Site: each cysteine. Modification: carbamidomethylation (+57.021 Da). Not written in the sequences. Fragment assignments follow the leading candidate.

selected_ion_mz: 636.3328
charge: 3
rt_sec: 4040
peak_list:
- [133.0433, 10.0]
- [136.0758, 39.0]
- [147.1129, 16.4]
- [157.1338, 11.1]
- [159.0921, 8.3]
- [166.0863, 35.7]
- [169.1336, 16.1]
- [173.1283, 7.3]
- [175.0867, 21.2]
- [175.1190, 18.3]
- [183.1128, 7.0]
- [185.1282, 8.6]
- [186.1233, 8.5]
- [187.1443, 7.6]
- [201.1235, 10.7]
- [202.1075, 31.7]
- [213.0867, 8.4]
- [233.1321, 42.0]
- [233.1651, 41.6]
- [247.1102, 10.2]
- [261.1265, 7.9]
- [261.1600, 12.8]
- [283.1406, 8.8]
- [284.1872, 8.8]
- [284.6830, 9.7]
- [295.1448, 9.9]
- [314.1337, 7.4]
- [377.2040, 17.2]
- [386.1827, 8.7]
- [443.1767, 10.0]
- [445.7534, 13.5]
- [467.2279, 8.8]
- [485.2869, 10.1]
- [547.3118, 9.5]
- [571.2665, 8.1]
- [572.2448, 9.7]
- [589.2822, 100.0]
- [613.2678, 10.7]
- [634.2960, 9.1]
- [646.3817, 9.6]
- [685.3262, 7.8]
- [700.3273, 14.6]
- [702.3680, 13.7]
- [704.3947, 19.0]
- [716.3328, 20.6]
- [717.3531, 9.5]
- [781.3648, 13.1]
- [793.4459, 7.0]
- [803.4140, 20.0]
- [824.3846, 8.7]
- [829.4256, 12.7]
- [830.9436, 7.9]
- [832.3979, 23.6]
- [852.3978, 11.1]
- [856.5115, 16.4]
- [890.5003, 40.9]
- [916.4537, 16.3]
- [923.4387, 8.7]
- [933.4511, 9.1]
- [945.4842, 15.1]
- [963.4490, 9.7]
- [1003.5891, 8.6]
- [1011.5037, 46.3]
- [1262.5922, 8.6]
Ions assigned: y1 at 147.11, y5 at 547.31, y6 at 646.38, y7 at 793.45, y8 at 890.50, y8^2 at 445.75, y9 at 1003.59, y15^2 at 830.94, b2 at 247.11, b2-CH4SO at 183.11
Call: VM[+15.9949]EDIDGKLPFVGETLK
Match probability: 90%
Monoisotopic mass: 1905.9758 Da | Precursor error: +0.4 ppm | Intensity explained: 13% | Backbone bonds with an ion: 7 of 16 | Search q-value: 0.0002 | From protein: Uroporphyrinogen decarboxylase, chloroplast (UROD1, D7FQS7) | Residues: 154-170 | Neutral mass: 1905.977 Da
Further peaks fit a co-eluting peptide: LFTFHADICTLPDTEK, 3+, precursor 636.65. Ions: b2 at 261.16, y3 at 377.20, y5 at 589.28, y6 at 702.37, y7 at 803.41, b7 at 832.40, b8 at 945.48, y8 at 963.45, y11 at 1262.59

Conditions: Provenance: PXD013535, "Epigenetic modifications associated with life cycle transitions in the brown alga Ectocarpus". Organism of origin: Ectocarpus siliculosus. Experimental condition: strain: Ec32; material: histones from isolated nuclei; extract: acid-extracted histones, SDS-PAGE gel band, protease digest. The peptides result from digestion with trypsin. Setup: Q Exactive HF-X, HCD.